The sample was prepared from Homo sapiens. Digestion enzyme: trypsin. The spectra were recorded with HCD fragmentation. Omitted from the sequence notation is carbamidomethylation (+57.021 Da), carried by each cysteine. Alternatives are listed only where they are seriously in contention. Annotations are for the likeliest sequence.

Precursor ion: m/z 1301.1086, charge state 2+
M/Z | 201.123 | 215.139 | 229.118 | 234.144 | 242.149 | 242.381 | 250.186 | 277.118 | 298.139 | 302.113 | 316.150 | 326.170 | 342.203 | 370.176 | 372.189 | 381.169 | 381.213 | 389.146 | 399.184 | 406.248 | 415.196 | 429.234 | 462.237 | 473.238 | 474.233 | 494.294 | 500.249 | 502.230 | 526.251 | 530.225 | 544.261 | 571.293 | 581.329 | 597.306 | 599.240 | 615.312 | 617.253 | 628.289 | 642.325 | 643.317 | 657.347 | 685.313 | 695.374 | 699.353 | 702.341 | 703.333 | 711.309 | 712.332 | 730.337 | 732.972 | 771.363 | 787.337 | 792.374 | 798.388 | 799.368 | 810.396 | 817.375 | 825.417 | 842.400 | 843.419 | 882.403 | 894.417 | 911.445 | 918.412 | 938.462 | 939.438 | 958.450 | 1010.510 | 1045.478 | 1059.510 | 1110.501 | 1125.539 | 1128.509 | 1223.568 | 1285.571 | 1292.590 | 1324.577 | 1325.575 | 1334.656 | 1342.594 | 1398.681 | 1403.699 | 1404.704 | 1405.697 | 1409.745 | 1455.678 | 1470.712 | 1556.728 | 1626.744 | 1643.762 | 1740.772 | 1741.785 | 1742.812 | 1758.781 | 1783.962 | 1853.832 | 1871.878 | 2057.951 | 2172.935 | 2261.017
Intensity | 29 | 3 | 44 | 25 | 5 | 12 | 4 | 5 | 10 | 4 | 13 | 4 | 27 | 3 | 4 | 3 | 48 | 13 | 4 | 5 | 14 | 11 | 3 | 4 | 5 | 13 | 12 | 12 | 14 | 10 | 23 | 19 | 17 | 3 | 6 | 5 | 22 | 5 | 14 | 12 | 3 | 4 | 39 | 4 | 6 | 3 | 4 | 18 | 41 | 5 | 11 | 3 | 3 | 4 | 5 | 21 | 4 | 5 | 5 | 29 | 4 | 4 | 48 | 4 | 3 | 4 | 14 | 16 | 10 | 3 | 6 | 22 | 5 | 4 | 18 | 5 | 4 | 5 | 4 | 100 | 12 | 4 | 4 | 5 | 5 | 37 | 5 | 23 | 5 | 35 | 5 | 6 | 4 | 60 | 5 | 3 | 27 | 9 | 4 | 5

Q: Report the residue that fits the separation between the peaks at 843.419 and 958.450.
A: The spacing comes out at 115.031. That corresponds to aspartate (D), residue mass 115.027.

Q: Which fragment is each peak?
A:
234.144,y2 +SK
381.213,y3 +F
494.294,y4 +I
581.329,y5 +S
695.374,y6 +N
810.396,y7 +D
911.445,y8 +T
1010.510,y9 +V
1125.539,y10 +D
1285.571,y11 +C
1342.594,y12 +G
1455.678,y13 +L
1556.728,y14 +T
1643.762,y15 +S
1758.781,y16 +D
1871.878,y17 +L
2057.951,y18 +W
229.118,b2 +DL
342.203,b3 +L
429.234,b4 +S
544.261,b5 +D
730.337,b6 +W
843.419,b7 +L
958.450,b8 +D
1045.478,b9 +S
894.417,y8-NH3
1324.577,y12-H2O
1325.575,y12-NH3
1626.744,y15-NH3
1740.772,y16-H2O
1853.832,y17-H2O
526.251,b5-H2O
712.332,b6-H2O
825.417,b7-H2O
1128.509,b10-H2O
201.123,a2
702.341,a6
1292.590,precursor-NH3 2+
215.139,internal TL
298.139,internal LSD-H2O
302.113,internal DW
316.150,internal LSD
389.146,internal SDW
415.196,internal DWL
462.237,internal NSIF
502.230,internal LSDW
530.225,internal DWLD
1741.785,y16-H2O isotope

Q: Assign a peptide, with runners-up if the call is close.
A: DLLSDWLDSTLGCDVTDNSIFSK (99%)

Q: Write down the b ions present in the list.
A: b2, b3, b4, b5, b6, b7, b8 and b9.

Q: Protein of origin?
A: Cysteine--tRNA ligase, cytoplasmic (CARS1, P49589), residues 192 to 214.